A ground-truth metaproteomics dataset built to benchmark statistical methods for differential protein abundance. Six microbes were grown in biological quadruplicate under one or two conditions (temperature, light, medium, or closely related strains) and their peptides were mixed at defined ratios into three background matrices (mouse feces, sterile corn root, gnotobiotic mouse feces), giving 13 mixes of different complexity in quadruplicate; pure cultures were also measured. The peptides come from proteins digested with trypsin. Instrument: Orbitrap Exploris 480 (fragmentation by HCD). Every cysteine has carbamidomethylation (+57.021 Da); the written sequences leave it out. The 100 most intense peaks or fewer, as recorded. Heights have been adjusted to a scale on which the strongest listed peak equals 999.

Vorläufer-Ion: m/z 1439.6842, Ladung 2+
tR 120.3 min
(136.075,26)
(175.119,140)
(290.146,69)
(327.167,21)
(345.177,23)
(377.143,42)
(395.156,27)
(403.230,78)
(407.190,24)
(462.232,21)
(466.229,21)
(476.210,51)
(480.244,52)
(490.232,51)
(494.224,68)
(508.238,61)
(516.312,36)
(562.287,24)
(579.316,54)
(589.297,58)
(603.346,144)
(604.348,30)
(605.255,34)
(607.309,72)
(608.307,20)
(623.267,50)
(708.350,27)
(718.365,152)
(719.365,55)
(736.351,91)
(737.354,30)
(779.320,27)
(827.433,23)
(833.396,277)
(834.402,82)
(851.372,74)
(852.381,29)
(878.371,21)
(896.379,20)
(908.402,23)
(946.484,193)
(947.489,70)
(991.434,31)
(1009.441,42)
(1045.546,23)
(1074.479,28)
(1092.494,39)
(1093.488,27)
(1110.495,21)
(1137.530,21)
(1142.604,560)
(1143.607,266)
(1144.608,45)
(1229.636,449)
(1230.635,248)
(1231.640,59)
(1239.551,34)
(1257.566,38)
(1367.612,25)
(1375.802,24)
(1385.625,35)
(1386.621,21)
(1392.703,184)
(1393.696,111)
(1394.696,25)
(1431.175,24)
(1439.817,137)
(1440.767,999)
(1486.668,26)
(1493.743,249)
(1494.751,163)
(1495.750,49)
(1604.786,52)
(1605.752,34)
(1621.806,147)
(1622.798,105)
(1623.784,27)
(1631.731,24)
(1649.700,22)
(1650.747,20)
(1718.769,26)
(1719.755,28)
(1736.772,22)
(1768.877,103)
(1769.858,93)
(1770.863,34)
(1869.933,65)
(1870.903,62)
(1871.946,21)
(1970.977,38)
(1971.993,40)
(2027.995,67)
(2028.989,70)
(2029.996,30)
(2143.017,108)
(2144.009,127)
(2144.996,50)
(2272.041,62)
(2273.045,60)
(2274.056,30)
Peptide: LSGSYVEN[+0.9840]GTTFQTYSPVIDDSLLDR (prob. 99%)
Calculated monoisotopic mass: 2877.3556 Da
Explained intensity: 75%
Precursor neutral mass: 2877.354 Da
Order not shown by the fragments: L1-S4
Peak annotations:
1142.604: y10
1229.636: y11
833.396: y7
1143.607: y10 isotope
1493.743: y13
1230.635: y11 isotope
946.484: y8
1392.703: y12
1494.751: y13 isotope
718.365: y6
1621.806: y14
603.346: y5
175.119: y1
2144.009: y19 isotope
1393.696: y12 isotope
2143.017: y19
1622.798: y14 isotope
1768.877: y15
736.351: b7
834.402: y7 isotope
403.230: y3
851.372: b8
607.309: b6
947.489: y8 isotope
2028.989: y18 isotope
290.146: y2
2027.995: y18
1869.933: y16
2272.041: y20
508.238: b5
2273.045: y20 isotope
1231.640: y11 2nd isotope
589.297: b6-H2O
719.365: y6 isotope
579.316: a6
1604.786: y14-NH3
480.244: a5
490.232: b5-H2O
2144.996: y19 2nd isotope
1495.750: y13 2nd isotope
1144.608: y10 2nd isotope
1009.441: b10
1971.993: y17 isotope
1092.494: b11-H2O
1970.977: y17
1257.566: b12
516.312: y4
1385.625: b13
1239.551: b12-H2O
991.434: b10-H2O
604.348: y5 isotope
2274.056: y20 2nd isotope
737.354: b7 isotope
2029.996: y18 2nd isotope
852.381: b8 isotope
395.156: internal SGSY
136.075: immonium Y
1486.668: b14
1718.769: b16-H2O
1394.696: y12 2nd isotope
1367.612: b13-H2O
407.190: internal GSYV
1431.175: p-NH3++
1631.731: b15-H2O
345.177: b4
908.402: b9
1045.546: y9
1736.772: b16
327.167: b4-H2O
1386.621: b13 isotope
1110.495: b11